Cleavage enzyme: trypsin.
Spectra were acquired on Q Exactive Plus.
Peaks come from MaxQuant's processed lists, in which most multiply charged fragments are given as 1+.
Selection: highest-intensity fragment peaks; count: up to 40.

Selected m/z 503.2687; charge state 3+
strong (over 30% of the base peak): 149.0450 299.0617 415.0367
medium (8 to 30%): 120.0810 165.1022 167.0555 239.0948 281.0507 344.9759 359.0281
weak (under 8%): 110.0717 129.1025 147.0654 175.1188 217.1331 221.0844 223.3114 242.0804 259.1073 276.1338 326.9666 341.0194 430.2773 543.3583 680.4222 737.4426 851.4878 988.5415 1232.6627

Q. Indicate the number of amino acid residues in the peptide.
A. Its length is 13 residues.

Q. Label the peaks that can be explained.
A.
110.07 → immonium H
120.08 → immonium F
175.12 → y1
259.11 → b2-NH3
276.13 → b2
430.28 → y4
543.36 → y5
680.42 → y6
737.44 → y7
851.49 → y8
988.54 → y9
1232.66 → y11

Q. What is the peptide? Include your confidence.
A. FQPFHNGHLALAR (confidence 99%)

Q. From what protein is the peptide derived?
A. Nicotinamide-nucleotide adenylyltransferase (NVIE_022370, A0A060HM07), residues 16 to 28.

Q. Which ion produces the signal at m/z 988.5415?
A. m/z 988.5415 is due to y9, that is, the last 9 residues (HNGHLALAR), charge 1+.

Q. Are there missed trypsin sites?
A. Count: 0.

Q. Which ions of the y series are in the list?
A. y1, y4, y5, y6, y7, y8, y9 and y11.